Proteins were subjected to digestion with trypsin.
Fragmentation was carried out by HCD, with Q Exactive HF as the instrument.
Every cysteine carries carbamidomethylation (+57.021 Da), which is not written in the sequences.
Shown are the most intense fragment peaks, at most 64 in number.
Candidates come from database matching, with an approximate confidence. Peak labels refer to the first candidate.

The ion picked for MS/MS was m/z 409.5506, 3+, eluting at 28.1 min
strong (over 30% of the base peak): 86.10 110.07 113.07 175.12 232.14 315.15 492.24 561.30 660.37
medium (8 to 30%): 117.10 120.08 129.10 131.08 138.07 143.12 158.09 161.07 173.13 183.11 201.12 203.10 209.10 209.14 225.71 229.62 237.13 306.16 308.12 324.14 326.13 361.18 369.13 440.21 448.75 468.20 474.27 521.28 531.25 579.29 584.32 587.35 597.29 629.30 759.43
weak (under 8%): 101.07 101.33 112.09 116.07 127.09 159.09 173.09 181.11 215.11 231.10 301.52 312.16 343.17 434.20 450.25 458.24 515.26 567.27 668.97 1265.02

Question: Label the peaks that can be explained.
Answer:
m/z 86.10: imm L/I
m/z 110.07: imm H
m/z 112.09: imm R-NH3
m/z 158.09: y1-NH3
m/z 173.13: internal SL-CO
m/z 175.12: y1
m/z 181.11: internal AH-CO
m/z 183.11: internal SL-H2O
m/z 201.12: internal SL
m/z 209.10: internal AH
m/z 209.14: internal HV-CO
m/z 215.11: y2-NH3
m/z 232.14: y2
m/z 237.13: internal HV
m/z 343.17: y3-H2O
m/z 361.18: y3
m/z 369.13: internal CAH
m/z 440.21: a4
m/z 448.75: y8 2+
m/z 468.20: b4
m/z 474.27: y4
m/z 561.30: y5
m/z 567.27: b5
m/z 660.37: y6
m/z 759.43: y7

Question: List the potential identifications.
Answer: VCAHVVSLEGR (prob. 99%)

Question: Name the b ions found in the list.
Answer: b4 and b5.

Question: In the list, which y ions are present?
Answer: y1, y2, y3, y4, y5, y6, y7 and y8.